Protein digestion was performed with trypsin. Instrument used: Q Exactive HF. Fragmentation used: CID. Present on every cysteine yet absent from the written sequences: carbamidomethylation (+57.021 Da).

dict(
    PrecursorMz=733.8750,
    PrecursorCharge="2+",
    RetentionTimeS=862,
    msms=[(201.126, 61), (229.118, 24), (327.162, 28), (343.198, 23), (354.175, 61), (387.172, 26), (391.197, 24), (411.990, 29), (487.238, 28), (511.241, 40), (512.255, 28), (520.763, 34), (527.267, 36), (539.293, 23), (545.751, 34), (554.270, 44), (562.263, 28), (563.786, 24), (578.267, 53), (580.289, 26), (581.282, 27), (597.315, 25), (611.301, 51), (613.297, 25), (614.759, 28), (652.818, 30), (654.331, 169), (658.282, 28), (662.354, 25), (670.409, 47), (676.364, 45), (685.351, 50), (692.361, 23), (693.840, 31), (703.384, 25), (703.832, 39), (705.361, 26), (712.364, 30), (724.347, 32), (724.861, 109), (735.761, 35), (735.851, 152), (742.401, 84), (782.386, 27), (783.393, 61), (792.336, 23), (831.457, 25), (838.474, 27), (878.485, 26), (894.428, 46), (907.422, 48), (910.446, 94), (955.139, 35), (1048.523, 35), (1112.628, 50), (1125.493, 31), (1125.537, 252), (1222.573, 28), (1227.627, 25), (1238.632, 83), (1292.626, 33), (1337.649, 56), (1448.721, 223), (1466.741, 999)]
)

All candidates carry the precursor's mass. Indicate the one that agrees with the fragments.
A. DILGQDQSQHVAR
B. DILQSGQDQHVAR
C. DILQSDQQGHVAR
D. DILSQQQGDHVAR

Candidate D: DILSQQQGDHVAR. Series b and y, matched ions: 6 for A, 7 for B, 7 for C and 11 for D.

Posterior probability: 0.99
Marked peaks: parent 1466.741 | y10 1125.537 | y6 654.331 | parent-H2O++ 724.861 | y8 910.446 | y11 1238.632 | a2 201.126 | b11++ 611.301 | b6 685.351 | y12++ 676.364 | y10-H2O++ 554.270 | y9-NH3++ 511.241 | b12 1292.626 | y7 782.386 | y5-NH3 580.289 | y5 597.315 | b2 229.118 | b5-H2O 539.293